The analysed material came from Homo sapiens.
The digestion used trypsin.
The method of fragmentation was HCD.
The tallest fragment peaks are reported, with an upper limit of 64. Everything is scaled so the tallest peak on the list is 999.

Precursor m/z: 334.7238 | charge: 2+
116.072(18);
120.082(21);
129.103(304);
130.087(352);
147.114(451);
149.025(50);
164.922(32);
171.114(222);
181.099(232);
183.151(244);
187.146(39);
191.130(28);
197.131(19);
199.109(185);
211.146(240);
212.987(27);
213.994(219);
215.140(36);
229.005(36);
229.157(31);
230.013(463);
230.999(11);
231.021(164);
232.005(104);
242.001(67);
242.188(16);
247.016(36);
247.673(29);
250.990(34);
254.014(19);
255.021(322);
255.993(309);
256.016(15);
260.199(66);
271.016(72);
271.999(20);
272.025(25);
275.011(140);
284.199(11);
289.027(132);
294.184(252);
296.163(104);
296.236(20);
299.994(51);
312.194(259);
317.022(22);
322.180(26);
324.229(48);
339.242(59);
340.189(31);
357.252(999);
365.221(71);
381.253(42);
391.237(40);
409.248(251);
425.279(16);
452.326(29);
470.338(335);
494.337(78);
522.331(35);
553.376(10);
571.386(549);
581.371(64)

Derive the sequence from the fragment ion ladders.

Neutral mass 667.433 Da (precursor m/z 334.7238, 2+).

y series (read from the C-terminus; start 19.018, water plus a proton):
y1 147.114: +128.096 = K
y2 260.199: +113.085 = L/I
y3 357.252: +97.053 = P
y4 470.338: +113.086 = L/I
y5 571.386: +101.048 = T
End of the y ladder to MH+: 97.05 = P

We read the b series from the N-terminus, starting from a proton (1.007):
b2 199.109: +198.102 = a gap consistent with P + T
b3 312.194: +113.085 = L/I
b4 409.248: +97.054 = P
b5 522.331: +113.083 = L/I
Taking water and the last b ion from MH+ leaves 128.10 = K

The assignment is PTLPIK, and calculation gives its mass as 667.427 Da. The ladders do not distinguish L from I.

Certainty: 0.90
Competing matches: PTIPLK (0.05)
Fragment assignments (top candidate):
129.103 → y1-H2O
130.087 → y1-NH3
147.114 → y1
171.114 → a2
181.099 → b2-H2O
183.151 → int(LP-CO)
187.146 → int(TL-CO)
197.131 → int(TL-H2O)
199.109 → b2
211.146 → int(LP)
215.140 → int(TL)
242.188 → y2-H2O
260.199 → y2
284.199 → a3
294.184 → b3-H2O
312.194 → b3
324.229 → int(LPI)
339.242 → y3-H2O
357.252 → y3
381.253 → a4
391.237 → b4-H2O
409.248 → b4
425.279 → int(TLPI)
452.326 → y4-H2O
470.338 → y4
494.337 → a5
522.331 → b5
553.376 → y5-H2O
571.386 → y5